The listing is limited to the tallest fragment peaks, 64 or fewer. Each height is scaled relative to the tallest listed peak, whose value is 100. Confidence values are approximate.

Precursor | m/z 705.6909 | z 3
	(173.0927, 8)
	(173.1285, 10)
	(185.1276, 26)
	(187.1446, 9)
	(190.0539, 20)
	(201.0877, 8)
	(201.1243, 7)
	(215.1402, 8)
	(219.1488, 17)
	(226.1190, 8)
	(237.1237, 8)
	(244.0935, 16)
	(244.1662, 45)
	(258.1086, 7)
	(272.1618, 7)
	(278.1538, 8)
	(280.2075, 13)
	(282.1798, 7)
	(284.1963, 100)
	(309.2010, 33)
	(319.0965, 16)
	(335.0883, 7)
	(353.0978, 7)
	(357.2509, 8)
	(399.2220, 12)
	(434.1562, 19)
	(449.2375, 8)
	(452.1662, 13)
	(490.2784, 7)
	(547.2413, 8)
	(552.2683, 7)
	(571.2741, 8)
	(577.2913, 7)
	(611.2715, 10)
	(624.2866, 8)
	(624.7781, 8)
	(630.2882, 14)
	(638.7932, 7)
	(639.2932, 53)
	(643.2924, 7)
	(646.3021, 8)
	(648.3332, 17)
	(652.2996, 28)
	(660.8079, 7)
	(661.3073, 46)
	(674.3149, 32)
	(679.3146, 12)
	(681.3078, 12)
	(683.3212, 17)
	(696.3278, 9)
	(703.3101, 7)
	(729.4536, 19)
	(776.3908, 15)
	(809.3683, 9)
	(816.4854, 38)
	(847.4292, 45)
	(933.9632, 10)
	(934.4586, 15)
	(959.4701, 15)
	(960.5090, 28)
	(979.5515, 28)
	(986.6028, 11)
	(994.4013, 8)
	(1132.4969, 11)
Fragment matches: y(2) +PK = 244.1662 | y(3) +L = 357.2509 | y(7) = 729.4536 | y(8) +S = 816.4854 | b(2) +DQ = 244.0935
Putative peptide: DQQK[+114.0429]DAEAEGLSGTTLLPK - 0.90
Modifications: a diglycine remnant of ubiquitin on K4 | Molecular formula: C88H147N25O35 | Calculated monoisotopic mass: 2114.0491 Da | Share of listed intensity explained: 12% | Backbone bonds with an ion: 5 of 18 | Protein: Prenylated Rab acceptor protein 1 (RABAC1, Q9UI14) | Position in protein: 6-24 | Observed mass: 2114.051 Da | Stretches of unproven order: D1-Q2, Q3-L11, G13-L16, P18-K19

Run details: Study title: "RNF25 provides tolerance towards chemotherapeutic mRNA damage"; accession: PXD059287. The sample was prepared from Homo sapiens. Sample conditions: strain: HAP1; material: cells; dose: 5 µM; time: 4 hours; extract: diGly (ubiquitin remnant) peptide enrichment. The proteins underwent trypsin digestion. Note that the data were acquired on Q Exactive Plus with HCD fragmentation.